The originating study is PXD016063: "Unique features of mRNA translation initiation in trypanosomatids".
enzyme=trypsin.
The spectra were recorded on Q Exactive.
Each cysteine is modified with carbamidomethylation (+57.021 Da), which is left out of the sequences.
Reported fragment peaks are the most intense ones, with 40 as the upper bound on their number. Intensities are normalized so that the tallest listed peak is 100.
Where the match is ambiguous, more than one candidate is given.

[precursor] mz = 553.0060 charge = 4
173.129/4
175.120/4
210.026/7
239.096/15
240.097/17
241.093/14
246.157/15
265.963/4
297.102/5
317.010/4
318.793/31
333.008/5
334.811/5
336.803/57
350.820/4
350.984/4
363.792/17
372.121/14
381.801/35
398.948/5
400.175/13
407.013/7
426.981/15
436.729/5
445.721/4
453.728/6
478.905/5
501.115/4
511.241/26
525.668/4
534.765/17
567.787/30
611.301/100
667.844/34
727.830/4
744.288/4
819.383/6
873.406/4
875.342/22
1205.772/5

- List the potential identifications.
  GPCKEGDMLSLMETEREAR
Probability correct: 99%

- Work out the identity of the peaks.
  611.301: y10++
667.844: y11++
567.787: y9++
511.241: y8++
875.342: b8
246.157: y2
819.383: y14++
297.102: b3-H2O
445.721: y7++
175.120: y1
873.406: y7-NH3

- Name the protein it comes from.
  40S ribosomal protein S33, putative (Tc00.1047053506413.20, Q4CXV7, Trypanosoma cruzi), residues 98 to 116; it is shared, with other genes numbering 3.

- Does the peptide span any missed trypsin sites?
  2 missed: after K4 and R16.

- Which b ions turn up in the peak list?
  b8.

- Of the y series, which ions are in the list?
  y1, y2, y7, y8, y9, y10, y11 and y14.